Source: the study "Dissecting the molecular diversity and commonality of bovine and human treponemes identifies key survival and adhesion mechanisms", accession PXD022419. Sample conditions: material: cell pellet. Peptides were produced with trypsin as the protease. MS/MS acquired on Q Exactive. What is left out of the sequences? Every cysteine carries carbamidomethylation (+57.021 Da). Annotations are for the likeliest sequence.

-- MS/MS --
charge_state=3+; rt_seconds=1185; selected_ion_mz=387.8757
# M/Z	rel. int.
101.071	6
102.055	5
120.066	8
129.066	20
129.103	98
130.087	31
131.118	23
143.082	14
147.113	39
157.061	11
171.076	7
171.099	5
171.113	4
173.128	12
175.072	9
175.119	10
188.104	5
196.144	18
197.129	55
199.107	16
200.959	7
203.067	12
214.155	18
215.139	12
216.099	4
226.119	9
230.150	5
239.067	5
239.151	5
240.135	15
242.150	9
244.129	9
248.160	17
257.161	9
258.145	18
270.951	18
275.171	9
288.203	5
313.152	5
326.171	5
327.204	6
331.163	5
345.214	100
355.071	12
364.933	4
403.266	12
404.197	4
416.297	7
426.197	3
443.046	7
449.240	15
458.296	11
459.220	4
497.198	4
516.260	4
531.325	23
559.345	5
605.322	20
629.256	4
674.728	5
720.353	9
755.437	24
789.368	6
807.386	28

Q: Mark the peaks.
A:
- 101.071: Q immonium
- 129.103: y1-H2O
- 130.087: y1-NH3
- 147.113: y1
- 214.155: a2
- 242.150: b2
- 257.161: y2-H2O
- 258.145: y2-NH3
- 275.171: y2
- 313.152: SDK-H2O internal
- 331.163: SDK internal
- 403.266: y3
- 404.197: y7 2+
- 459.220: SDKQ internal
- 516.260: y9-NH3 2+
- 605.322: y5
- 720.353: y6
- 789.368: y7-H2O
- 807.386: y7

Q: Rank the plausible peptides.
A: IQLSDSDKQK
Probability: 0.99
Close rivals: none

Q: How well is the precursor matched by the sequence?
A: The theoretical m/z is 387.8752, which gives an error of +1.3 ppm.

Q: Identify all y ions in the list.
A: y1, y2, y3, y5, y6 and y7.

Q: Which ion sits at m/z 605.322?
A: The identity of the m/z 605.322 peak is y5: the last 5 residues (SDKQK), charge 1+.